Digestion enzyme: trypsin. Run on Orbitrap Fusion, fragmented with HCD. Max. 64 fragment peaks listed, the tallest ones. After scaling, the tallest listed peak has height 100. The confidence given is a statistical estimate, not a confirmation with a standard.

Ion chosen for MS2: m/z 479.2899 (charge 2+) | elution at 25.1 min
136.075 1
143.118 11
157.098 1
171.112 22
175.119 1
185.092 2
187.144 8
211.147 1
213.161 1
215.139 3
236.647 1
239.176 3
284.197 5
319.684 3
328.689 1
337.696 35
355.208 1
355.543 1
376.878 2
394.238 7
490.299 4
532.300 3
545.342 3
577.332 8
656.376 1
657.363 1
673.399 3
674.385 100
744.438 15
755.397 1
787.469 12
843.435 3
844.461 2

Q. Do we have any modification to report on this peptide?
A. The answer is no.

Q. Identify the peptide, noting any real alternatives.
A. AVIPSTITR - secure, 99%

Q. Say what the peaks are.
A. 674.39 -> y6; 337.70 -> y6^2; 171.11 -> b2; 787.47 -> y7; 143.12 -> a2; 577.33 -> y5; 187.14 -> internal TI-28; 394.24 -> y7^2; 284.20 -> b3; 490.30 -> y4; 215.14 -> internal TI; 185.09 -> internal PS; 157.10 -> internal PS-28; 657.36 -> y6-17; 175.12 -> y1; 656.38 -> y6-18; 328.69 -> y6-18^2; 236.65 -> y4-18^2; 211.15 -> internal IP; 213.16 -> internal VI

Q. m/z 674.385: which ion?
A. The signal at m/z 674.385 is annotated y6: the last 6 residues (PSTITR), charge 1+.

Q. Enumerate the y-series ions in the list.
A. y1, y4, y5, y6 and y7.

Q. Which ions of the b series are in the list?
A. b2 and b3.

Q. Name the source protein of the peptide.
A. Hyaluronan synthase (hyaD2, A0A0D8FWF3), residues 9 to 17.